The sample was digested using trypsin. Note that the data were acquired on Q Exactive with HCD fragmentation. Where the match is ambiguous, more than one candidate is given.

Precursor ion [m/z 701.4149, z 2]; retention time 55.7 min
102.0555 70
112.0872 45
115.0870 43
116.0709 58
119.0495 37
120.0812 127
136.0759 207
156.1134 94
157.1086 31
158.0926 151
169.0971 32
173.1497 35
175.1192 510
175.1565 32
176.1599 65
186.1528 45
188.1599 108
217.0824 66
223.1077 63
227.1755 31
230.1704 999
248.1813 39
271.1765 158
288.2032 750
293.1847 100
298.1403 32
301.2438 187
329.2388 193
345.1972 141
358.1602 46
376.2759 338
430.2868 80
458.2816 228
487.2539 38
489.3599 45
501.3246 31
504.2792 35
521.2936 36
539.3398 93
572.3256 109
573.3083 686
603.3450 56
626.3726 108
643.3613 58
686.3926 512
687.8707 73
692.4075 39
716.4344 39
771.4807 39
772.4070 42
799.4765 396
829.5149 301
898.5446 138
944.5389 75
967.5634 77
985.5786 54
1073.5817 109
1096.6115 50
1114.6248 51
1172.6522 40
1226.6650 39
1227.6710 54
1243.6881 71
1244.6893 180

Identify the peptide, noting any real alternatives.
[+229.1629]-VEDLIVSELR
How sure: 99%

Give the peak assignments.
y1+: 175.1192
y2+: 288.2032
y4+: 504.2792
y5+: 603.3450
y6+: 716.4344
y7+: 829.5149
y8+: 944.5389
y9+: 1073.5817
b1+: 329.2388
b2+: 458.2816
b3+: 573.3083
b4+: 686.3926
b5+: 799.4765
b6+: 898.5446
b7+: 985.5786
b8+: 1114.6248
y1-H2O+: 157.1086
y1-NH3+: 158.0926
y2-NH3+: 271.1765
y4-NH3+: 487.2539
b7-H2O+: 967.5634
b8-H2O+: 1096.6115
a1+: 301.2438
a2+: 430.2868
a5+: 771.4807
precursor-H2O++: 692.4075
int(SE): 217.0824
int(LI): 227.1755
int(EDL): 358.1602
E immonium: 102.0555
R-NH3 immonium: 112.0872
tag ion: 230.1704

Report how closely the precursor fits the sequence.
Compared with the calculated m/z (701.4112), the error amounts to +5.3 ppm.

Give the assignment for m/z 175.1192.
At m/z 175.1192 the ion is y1+, which denotes the last residue (R), charge 1+.